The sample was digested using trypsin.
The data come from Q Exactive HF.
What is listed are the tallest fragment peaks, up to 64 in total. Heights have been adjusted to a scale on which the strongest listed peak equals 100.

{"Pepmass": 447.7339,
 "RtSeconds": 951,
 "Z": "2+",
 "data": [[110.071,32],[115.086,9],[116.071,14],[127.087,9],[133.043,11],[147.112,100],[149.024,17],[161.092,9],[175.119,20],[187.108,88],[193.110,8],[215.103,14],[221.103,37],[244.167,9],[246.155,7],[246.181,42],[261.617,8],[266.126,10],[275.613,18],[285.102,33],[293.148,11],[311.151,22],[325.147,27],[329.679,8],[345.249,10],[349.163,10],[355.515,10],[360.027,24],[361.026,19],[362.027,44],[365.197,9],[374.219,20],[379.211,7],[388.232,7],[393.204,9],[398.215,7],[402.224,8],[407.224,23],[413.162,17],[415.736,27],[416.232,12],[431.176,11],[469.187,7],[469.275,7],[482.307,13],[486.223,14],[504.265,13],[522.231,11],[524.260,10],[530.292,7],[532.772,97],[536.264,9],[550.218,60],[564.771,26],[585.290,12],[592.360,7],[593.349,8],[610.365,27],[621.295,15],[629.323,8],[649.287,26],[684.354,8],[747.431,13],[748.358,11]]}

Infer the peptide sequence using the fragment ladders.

Neutral precursor mass: 893.453 Da, from m/z 447.7339 at charge 2+.

The y ions, taken from the C-terminus, build up from water plus a proton (19.018):
y1 147.112: +128.094 = K
y2 246.181: +99.069 = V
y3 345.249: +99.068 = V
y4 482.307: +137.058 = H
y5 610.365: +128.058 = Q
y6 747.431: +137.066 = H
From the last y ion to the whole peptide (MH+): 147.03 = M(+15.99)

b ladder, read from the N-terminal end, beginning with a proton (1.007):
b2 285.102: +284.095 = possibly H + M(+15.99) (order not shown)
b3 413.162: +128.060 = Q
b4 550.218: +137.056 = H
b5 649.287: +99.069 = V
b6 748.358: +99.071 = V
From the last b ion up to MH+ less water: 128.09 = K

The matched peptide reads M[Oxidation]HQHVVK and has a calculated mass of 893.454 Da.

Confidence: 0.99
Marked peaks: 147.11 y1 | 550.22 b4 | 246.18 y2 | 221.10 b2-CH4SO | 285.10 b2 | 110.07 imm. H | 415.74 parent-CH4SO++ | 325.15 b5++ | 610.37 y5 | 649.29 b5 | 374.22 y6++ | 275.61 b4++ | 413.16 b3 | 621.30 a5 | 486.22 b4-CH4SO | 747.43 y6 | 482.31 y4 | 585.29 b5-CH4SO | 748.36 b6 | 345.25 y3 | 349.16 b3-CH4SO | 684.35 b6-CH4SO